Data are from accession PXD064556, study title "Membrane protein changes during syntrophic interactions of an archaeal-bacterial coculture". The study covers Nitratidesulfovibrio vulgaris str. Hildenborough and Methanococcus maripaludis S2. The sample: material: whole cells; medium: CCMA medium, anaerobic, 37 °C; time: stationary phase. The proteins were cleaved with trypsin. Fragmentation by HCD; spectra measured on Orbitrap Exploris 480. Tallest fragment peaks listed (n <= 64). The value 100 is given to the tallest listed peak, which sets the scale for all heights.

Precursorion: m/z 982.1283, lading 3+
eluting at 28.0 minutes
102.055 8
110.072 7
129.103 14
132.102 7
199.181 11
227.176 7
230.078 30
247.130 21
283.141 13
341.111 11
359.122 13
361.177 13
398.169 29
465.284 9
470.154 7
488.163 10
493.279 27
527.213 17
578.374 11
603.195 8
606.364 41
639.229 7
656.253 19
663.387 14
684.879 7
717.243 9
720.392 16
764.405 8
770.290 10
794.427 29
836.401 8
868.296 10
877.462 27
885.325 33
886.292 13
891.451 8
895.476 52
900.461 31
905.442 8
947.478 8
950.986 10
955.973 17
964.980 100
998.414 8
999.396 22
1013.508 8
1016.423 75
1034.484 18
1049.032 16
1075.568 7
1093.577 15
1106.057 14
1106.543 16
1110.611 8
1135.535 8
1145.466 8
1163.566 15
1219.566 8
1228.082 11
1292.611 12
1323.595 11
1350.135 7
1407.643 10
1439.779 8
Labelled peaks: 132.102 (y1 +L); 247.130 (y2 +D); 361.177 (y3 +N); 1016.423 (y9); 1145.466 (y10 +E); 227.176 (b2 +LI); 493.279 (b4 +EH); 606.364 (b5 +L); 663.387 (b6 +G); 794.427 (b7 +M); 895.476 (b8 +T); 1093.577 (b10 +PT); 684.879 (b12²⁺ +KF); 1439.779 (b13 +A); 720.392 (b13²⁺); 900.461 (b17²⁺); 964.980 (b18²⁺ +E); 1013.508 (b19²⁺ +P); 1049.032 (b20²⁺ +A); 1106.057 (b21²⁺ +N); 1163.566 (b22²⁺ +D); 1228.082 (b23²⁺ +E); 1292.611 (b24²⁺ +E); 998.414 (y9-H2O); 999.396 (y9-NH3); 1407.643 (y26-NH3²⁺); 877.462 (b8-H2O); 1075.568 (b10-H2O); 891.451 (b17-H2O²⁺); 955.973 (b18-H2O²⁺); 1219.566 (b23-NH3²⁺); 199.181 (a2); 465.284 (a4); 230.078 (int(ND)); 283.141 (int(PAN)); 341.111 (int(NDE-H2O)); 359.122 (int(NDE)); 398.169 (int(PAND)); 488.163 (int(NDEE)); 527.213 (int(PANDE)); 656.253 (int(PANDEE)); 102.055 (imm(E)); 110.072 (imm(H))
Proposed sequence: LIEHLGMTPTKFASSGEEPANDEENDL, probability 99%
Monoisotopic mass: 2943.3444 Da
Mass error: +6.3 ppm
Share of listed intensity explained: 78%
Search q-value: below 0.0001
Protein: Protein RecA (recA, P62214)
Location: 331-357
Measured neutral mass: 2943.363 Da
Order not shown by the fragments: E3-H4, P9-T10, K11-F12, S14-E17